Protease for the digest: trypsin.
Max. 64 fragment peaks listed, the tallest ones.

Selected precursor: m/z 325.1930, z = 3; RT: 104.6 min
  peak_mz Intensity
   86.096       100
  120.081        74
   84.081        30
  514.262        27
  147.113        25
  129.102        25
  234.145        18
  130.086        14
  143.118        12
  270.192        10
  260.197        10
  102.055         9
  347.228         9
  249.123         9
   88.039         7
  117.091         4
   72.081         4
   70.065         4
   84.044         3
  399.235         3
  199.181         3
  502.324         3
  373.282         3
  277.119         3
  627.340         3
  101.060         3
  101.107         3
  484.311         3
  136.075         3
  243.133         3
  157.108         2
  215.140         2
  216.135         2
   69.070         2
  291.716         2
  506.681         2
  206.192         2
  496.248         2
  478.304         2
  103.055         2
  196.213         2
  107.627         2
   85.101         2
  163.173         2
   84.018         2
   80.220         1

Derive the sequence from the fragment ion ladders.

Converting the precursor at m/z 325.1930 (3+) to neutral mass gives 972.557 Da.

Series: y; read from: C-terminus; start: water plus a proton (19.018):
y1 147.113: +128.095 = K
y2 234.145: +87.032 = S
y3 347.228: +113.083 = L/I
Gap between the last y ion and the whole peptide (MH+): 626.34 = a gap, left open

Beginning at a proton (1.007), read the b ions from the N-terminus:
b2 270.192: +269.185 = maybe L/I + R; order not shown
b3 399.235: +129.043 = E
b4 514.262: +115.027 = D
b5 627.340: +113.078 = L/I
Remaining mass between the last b ion and MH+ - H2O: 328.21 = a gap, left open

So far the sequence reads <269.185>EDLLSK, with masses in place of the unread parts. Mass does not tell L from I, so L stands for either.

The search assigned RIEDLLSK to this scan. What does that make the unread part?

269.185 = RI (calculated 269.185)
Peptide mass: 972.560 Da (calculated).

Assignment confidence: 99%
Annotation:
- 147.113: y1 +K
- 234.145: y2 +S
- 347.228: y3 +L
- 270.192: b2 +RI
- 399.235: b3 +E
- 514.262: b4 +D
- 627.340: b5 +L
- 129.102: y1-H2O
- 130.086: y1-NH3
- 216.135: y2-H2O
- 496.248: b4-H2O
- 249.123: b4-NH3²⁺
- 215.140: int IE-CO
- 243.133: int IE
- 84.044: Imm-E-H2O
- 84.081: Imm-K-NH3
- 86.096: Imm-L/I
- 88.039: Imm-D
- 101.107: Imm-K
- 102.055: Imm-E